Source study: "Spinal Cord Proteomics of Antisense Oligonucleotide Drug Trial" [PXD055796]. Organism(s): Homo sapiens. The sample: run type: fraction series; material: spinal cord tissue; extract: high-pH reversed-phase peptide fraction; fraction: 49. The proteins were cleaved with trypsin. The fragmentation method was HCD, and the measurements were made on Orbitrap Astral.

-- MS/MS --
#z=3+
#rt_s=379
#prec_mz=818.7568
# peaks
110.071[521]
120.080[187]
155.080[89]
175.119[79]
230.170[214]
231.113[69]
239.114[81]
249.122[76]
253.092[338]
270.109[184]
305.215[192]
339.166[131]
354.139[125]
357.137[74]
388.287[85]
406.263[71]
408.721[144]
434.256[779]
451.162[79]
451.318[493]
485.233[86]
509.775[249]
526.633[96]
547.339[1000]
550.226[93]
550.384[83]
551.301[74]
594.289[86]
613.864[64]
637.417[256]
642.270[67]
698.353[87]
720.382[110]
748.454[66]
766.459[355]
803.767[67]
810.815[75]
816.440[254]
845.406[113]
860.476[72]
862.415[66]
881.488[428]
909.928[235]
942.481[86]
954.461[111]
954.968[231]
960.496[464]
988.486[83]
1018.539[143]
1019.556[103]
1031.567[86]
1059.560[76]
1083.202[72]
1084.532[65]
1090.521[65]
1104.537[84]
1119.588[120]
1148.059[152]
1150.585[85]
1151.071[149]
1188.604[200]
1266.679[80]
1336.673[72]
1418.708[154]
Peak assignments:
mz,ion
110.07,imm. H
120.08,imm. F
155.08,internal PG
231.11,internal FT-H2O
239.11,internal TH
249.12,internal FT
253.09,internal HD
270.11,internal PGD
305.22,cleaved tag
354.14,internal THD
357.14,internal PGDS
406.26,a1
434.26,b1
451.32,y1
509.78,y6++
547.34,b2
550.38,y2
551.30,y7-H2O++
637.42,y3
698.35,y9++
748.45,y4-H2O
766.46,y4
816.44,b5
881.49,y5
942.48,b7-H2O
954.46,y15++
954.97,y15++ M+1
960.50,b7
1018.54,y6
1031.57,a8
1059.56,b8
1119.59,y7
1188.60,b9
1418.71,b11-H2O
Sequence: [TMTpro]-ELPGDSGVEFTHDESVK[TMTpro]
Estimated probability: 0.99
Mods: a TMTpro tag on the N-terminus and a TMTpro tag on K17
Elemental formula: C95[13C]14H170N22[15N]4O37
Calculated monoisotopic mass: 2453.2571 Da
Explained intensity: 72%
Backbone bonds with an ion: 13 of 16
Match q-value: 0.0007
Neutral mass: 2453.249 Da
Order not fixed by the main ion series: P3-D5, S6-G7